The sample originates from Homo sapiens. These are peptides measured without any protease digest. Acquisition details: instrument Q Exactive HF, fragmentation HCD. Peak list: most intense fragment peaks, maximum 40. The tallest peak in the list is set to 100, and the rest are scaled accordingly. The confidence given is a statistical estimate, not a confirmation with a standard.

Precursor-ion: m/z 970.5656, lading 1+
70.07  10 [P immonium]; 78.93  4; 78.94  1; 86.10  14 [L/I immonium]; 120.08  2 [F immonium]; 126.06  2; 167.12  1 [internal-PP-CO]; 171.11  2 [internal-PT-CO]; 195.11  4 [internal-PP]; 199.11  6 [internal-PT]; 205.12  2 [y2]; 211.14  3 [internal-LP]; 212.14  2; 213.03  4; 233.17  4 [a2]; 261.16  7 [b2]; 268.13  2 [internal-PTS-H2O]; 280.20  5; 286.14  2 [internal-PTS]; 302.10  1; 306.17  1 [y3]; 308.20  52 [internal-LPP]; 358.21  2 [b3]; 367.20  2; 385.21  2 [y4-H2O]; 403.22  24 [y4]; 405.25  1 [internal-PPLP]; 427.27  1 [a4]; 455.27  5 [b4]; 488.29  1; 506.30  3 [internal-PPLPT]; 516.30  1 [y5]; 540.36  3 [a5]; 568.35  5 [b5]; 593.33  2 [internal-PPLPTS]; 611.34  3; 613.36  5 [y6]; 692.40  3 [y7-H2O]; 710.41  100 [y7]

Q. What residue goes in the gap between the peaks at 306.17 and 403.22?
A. The residue matching the gap of 97.05 is proline (P), residue mass 97.05.

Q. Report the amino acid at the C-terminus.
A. The residue is valine (V).

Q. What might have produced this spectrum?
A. FLPPLPTSV
Certainty: confident
Other candidates: none close

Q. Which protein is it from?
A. Bifunctional coenzyme A synthase (COASY, Q13057), residues 96 to 104.

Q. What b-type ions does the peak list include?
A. b2, b3, b4 and b5.